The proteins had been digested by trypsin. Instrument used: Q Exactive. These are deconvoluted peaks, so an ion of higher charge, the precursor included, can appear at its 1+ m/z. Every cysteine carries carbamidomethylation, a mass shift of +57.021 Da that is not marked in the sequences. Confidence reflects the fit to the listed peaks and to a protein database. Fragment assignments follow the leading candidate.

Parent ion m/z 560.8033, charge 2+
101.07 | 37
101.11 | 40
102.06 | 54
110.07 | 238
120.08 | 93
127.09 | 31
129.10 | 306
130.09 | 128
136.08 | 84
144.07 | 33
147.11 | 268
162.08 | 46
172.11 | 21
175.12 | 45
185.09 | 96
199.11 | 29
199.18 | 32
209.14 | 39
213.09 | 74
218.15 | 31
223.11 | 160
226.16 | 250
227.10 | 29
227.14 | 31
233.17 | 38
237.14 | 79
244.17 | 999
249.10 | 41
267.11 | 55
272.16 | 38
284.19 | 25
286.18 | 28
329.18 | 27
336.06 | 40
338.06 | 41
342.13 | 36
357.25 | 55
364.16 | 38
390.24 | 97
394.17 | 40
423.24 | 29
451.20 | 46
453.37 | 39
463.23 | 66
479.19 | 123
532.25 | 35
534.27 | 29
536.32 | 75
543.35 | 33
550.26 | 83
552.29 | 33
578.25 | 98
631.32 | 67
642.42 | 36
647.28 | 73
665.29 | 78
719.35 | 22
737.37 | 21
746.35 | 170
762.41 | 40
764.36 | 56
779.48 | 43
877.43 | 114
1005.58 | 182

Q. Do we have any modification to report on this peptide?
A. Yes. The peptide carries the following: deamidation on N1.

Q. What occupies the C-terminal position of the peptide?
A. K, that is, lysine.

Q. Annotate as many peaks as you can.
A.
Imm-K	101.11
Imm-E	102.06
Imm-H	110.07
y1-H2O	129.10
y1-NH3	130.09
y1	147.11
a2	185.09
internal-PE-CO	199.11
internal-HV-CO	209.14
b2	213.09
y2-H2O	226.16
internal-PE	227.10
y2-NH3	227.14
internal-HV	237.14
y2	244.17
internal-EH-H2O	249.10
internal-EH	267.11
internal-VSV	286.18
b3	342.13
y3	357.25
internal-PEH	364.16
y7++	390.24
internal-HVSV	423.24
a4	451.20
internal-PEHV	463.23
b4	479.19
y5	543.35
a5	550.26
precursor-NH3++	552.29
b5	578.25
y6	642.42
b6-H2O	647.28
b6	665.29
b7-H2O	746.35
b7	764.36
y7	779.48
b8	877.43
y9	1005.58

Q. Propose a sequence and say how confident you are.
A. {"N(+0.98)PEHVSVIPK": "99%"}

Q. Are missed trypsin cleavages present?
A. Missed cleavages: none.

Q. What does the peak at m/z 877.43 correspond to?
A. Peak at m/z 877.43, assigned b8: the first 8 residues (NPEHVSVI), charge 1+.

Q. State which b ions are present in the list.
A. b2, b3, b4, b5, b6, b7 and b8.